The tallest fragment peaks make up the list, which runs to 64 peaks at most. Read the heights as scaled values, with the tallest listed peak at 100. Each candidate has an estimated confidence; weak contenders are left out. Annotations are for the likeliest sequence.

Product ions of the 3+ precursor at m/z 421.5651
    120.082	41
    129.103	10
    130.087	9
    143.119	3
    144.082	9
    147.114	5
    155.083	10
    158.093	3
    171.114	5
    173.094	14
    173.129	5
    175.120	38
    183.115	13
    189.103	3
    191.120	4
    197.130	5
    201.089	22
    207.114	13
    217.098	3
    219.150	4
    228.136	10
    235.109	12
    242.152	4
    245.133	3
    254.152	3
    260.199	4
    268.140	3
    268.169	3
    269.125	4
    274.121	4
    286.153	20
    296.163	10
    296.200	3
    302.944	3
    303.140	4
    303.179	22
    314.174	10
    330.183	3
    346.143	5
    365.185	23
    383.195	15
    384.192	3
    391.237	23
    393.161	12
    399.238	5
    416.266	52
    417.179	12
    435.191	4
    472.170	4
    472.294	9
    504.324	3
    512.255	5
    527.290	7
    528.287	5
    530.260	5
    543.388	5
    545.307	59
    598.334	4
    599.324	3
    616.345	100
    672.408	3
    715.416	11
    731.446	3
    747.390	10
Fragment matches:
- y1, 175.120
- y2, 303.179
- y3, 416.266
- y4, 545.307
- y5, 616.345
- y6, 715.416
- b2, 201.089
- b3, 314.174
- y1-NH3, 158.093
- y2-NH3, 286.153
- y3-NH3, 399.238
- y4-H2O, 527.290
- y4-NH3, 528.287
- y5-H2O, 598.334
- y5-NH3, 599.324
- b3-H2O, 296.163
- b4-H2O, 383.195
- b5-H2O, 530.260
- a2, 173.094
- internal VA-CO, 143.119
- internal VA, 171.114
- internal SF-CO, 207.114
- internal SF-H2O, 217.098
- internal SF, 235.109
- internal LQ, 242.152
- Imm-F, 120.082
Sequence: EALSFVAELQR (prob. 99%)
Modifications: none
Molecular formula: C56H91N15O18
Calculated mass: 1261.6667 Da
Mass error: +5.4 ppm
Intensity explained: 66%
Backbone bonds with an ion: 8 of 10
Protein match: Malate synthase (MLS, Q9LZC3)
Residues: 38-48
Taxon: Arabidopsis thaliana
Precursor neutral mass: 1261.673 Da
Stretches of unproven order: E1-A2, S4-F5

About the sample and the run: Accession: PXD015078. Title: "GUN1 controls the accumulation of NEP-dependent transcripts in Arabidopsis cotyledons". Organism(s): Arabidopsis thaliana. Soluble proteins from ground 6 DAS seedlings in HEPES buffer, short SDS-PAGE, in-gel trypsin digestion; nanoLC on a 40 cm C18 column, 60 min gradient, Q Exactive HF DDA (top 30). Sample details: strain: Col-0; genotype: wild type; material: seedlings (cotyledons); treatment: lincomycin; time: 6 days after sowing; extract: soluble protein fraction. Protease: trypsin.